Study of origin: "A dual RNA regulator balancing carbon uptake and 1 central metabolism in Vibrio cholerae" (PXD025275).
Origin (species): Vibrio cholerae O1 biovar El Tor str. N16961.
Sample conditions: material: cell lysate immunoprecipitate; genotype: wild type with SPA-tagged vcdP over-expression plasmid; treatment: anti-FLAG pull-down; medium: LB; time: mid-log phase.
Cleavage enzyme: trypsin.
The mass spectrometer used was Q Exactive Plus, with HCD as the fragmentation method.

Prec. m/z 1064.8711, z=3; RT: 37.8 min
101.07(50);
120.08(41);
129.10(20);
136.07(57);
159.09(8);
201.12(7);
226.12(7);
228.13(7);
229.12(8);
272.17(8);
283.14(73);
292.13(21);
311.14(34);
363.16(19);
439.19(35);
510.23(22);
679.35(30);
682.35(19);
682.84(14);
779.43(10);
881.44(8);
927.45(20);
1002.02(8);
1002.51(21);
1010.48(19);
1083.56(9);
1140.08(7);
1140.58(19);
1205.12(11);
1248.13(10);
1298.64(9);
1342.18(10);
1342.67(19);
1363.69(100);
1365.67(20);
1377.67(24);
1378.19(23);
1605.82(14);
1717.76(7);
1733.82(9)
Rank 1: FYQASTSELYGLVQEIPQKETTPFYPR (very high, 99%)
Modifications: none; Chemical formula: C148H218N34O45; Calculated mass: 3191.5815 Da; From protein: GDP-mannose 4,6-dehydratase (gmd, Q06952); Organism: Vibrio cholerae; Neutral mass: 3191.591 Da; Residues the ladder does not order: F1-Y2, S7-E8, G11-Q14, E15-I16, P17-K19, P23-Y25, P26-R27
What each peak is: 1363.69 is y11, 283.14 is a2, 136.07 is imm. Y, 101.07 is imm. Q, 120.08 is imm. F, 439.19 is b3, 311.14 is b2, 679.35 is y5, 1377.67 is y24++, 510.23 is b4, 292.13 is YQ internal, 1342.67 is y23++ M+1, 1140.58 is y19++ M+1, 1010.48 is y8, 682.35 is y11++, 363.16 is YQA internal, 1605.82 is y13, 1342.18 is y23++, 1248.13 is y21++, 1298.64 is y22++, 1083.56 is y18++, 881.44 is y7, 1002.02 is y17++, 272.17 is y2, 1140.08 is y19++, 228.13 is VQ internal, 226.12 is PQ internal